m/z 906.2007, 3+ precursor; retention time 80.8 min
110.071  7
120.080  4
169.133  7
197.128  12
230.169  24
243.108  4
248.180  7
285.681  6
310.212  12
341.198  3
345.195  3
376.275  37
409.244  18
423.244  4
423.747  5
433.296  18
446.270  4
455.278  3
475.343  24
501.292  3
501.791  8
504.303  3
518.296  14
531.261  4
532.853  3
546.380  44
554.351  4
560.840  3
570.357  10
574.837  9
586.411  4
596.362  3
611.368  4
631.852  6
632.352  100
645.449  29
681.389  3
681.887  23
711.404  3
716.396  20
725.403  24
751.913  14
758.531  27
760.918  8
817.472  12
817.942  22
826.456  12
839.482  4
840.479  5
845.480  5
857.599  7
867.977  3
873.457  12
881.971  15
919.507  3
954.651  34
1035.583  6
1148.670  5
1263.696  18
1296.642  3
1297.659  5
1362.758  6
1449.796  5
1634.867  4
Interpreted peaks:
120.08 imm. F
169.13 int PV-CO
197.13 int PV
230.17 tag ion
243.11 int NQ
310.21 int PVL
345.20 b1+
376.28 y1+
409.24 b3++
475.34 y2+
518.30 b5++
546.38 y3+
574.84 b6++
632.35 b7++
645.45 y4+
681.89 b8++
716.40 b9-H2O++
725.40 b9++
751.91 b10-H2O++
758.53 y5+
760.92 b10++
817.94 b11++
857.60 y6+
873.46 b12-NH3++
881.97 b12++
954.65 y7+
1035.58 b5+
1148.67 b6+
1263.70 b7+
1362.76 b8+
1449.80 b9+
1634.87 b11+
Top hit: [TMT6plex]-DK[TMT6plex]DFALDVSANQPVLVAVK[TMT6plex]
Est. probability: 99%
Modified residues: a TMT 6/10/11-plex tag on the N-terminus, a TMT 6/10/11-plex tag on K2 and a TMT 6/10/11-plex tag on K19
Formula: C115[13C]12H209N26[15N]3O35
Calculated mass: 2715.5780 Da
Precursor error: +0.9 ppm
Share of listed intensity explained: 77%
Bonds covered: 16 of 18
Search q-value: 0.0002
Precursor neutral mass: 2715.580 Da
Residues whose order the peaks leave open: K2-D3, F4-A5

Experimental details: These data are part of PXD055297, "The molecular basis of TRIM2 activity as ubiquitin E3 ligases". Species in the dataset: Homo sapiens and Mus musculus. Recorded for this sample: method: TMT isobaric labelling, high pH reversed-phase fractionation, nanoLC-MS/MS DDA; fraction: fraction 3. Digestion protease: trypsin. Fragmentation: HCD.